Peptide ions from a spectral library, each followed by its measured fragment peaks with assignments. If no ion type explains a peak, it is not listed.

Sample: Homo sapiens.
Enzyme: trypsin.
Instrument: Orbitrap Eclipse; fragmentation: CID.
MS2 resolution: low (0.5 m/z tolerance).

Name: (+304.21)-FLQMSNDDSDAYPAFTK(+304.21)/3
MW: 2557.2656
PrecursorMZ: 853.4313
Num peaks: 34
434.4 37 y5++
451.3 15 y1
452.3 7 b1
516.0 12 y6++
552.4 25 y2
553.4 5 y2 iso1
565.4 5 b2
672.0 5 b9++
693.5 10 b3
694.5 3 b3 iso1
699.5 15 y3
700.4 4 y3 iso1
729.5 19 b10++
756.2 12 b11-H2O++
765.0 100 b11++
770.5 3 y4
824.5 14 b4
825.5 5 b4 iso1
837.6 12 b12-H2O++
867.6 88 y5
868.6 36 y5 iso1
895.1 3 b13++
911.5 3 b5
930.6 12 b14++
1004.2 18 b15++
1025.6 3 b6
1030.6 6 y6
1031.6 3 y6 iso1
1054.8 15 b16++
1140.6 2 b7
1528.7 9 b11
1529.8 6 b11 iso1
1691.8 24 b12
1692.8 17 b12 iso1
Reliability: 99%

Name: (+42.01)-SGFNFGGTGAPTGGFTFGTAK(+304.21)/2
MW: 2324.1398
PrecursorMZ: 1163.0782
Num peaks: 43
451.4 13 y1
522.4 6 y2
595.3 9 b5
680.5 22 y4
709.3 4 b7
792.3 4 b8-H2O
810.4 12 b8
827.6 13 y5
828.7 8 y5 iso1
837.7 6 y15++
849.4 25 b9-H2O
866.2 15 y16++
920.4 31 b10-H2O
921.5 18 b10-H2O iso1
928.6 14 y6
929.5 7 y6 iso1
938.4 41 b10
939.4 29 b10 iso1
996.8 14 y18++
1075.7 4 y7
1098.6 13 y20++
1118.6 5 b12-H2O
1132.7 12 y8
1136.4 6 b12
1189.7 11 y9
1190.6 8 y9 iso1
1369.8 12 y11-H2O
1387.8 100 y11
1388.8 82 y11 iso1
1397.7 6 b15
1398.7 6 b15 iso1
1458.8 7 y12
1459.8 7 y12 iso1
1481.7 4 b16-NH3
1498.7 5 b16
1515.8 14 y13
1516.9 14 y13 iso1
1627.8 9 b17-H2O
1628.8 10 b17-NH3
1730.9 4 y16
1731.9 5 y16 iso1
1856.8 5 b20-H2O
1857.8 7 b20-NH3
Reliability: 99%

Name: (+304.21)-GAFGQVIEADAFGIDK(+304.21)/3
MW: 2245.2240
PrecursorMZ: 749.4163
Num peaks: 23
451.3 59 y1
452.3 13 y1 iso1
548.4 7 y2-H2O
553.9 15 b8++
566.4 71 y2
567.4 14 y2 iso1
589.5 19 b9++
635.6 21 y9++
647.0 25 b10++
679.4 15 y3
682.6 57 b11++
718.5 6 y4-H2O
736.5 31 y4
737.5 13 y4 iso1
756.1 13 b12++
784.6 74 b13++
841.2 100 b14++
864.5 9 b6
883.5 13 y5
884.6 5 y5 iso1
898.7 68 b15++
907.7 7 y14++
977.6 10 b7
Reliability: 99%

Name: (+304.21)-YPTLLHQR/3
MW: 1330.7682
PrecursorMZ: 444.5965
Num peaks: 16
175.2 10 y1
277.3 14 y4++
303.2 21 y2
381.4 37 b4-H2O++
432.9 25 y7++
438.7 100 p-H2O+++
440.3 25 y3
468.3 26 b1
469.3 9 b1 iso1
553.3 49 y4
554.3 21 y4 iso1
648.4 31 b3-H2O
666.4 50 b3 or y5
779.5 38 b4
780.5 14 b4 iso1
892.5 11 b5
Reliability: 99%

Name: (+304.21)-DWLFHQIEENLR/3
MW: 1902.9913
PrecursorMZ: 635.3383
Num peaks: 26
420.3 30 b1
451.3 73 y7++
502.4 56 b5++
510.9 34 y8-H2O++
520.0 59 y8++
531.4 34 y4
566.5 100 b6++
593.4 16 y9++
606.4 13 b2
660.3 37 y5
661.4 14 y5 iso1
687.5 18 b8++
719.4 41 b3
720.5 13 b3 iso1
743.1 54 y11++ or b9-H2O++
752.1 12 b9++
773.4 63 y6
774.5 26 y6 iso1
865.7 17 b11++
866.5 81 b4
867.5 34 b4 iso1
883.4 11 y7-H2O
884.4 13 y7-NH3
901.5 54 y7
902.5 21 y7 iso1
1038.6 14 y8
Reliability: 99%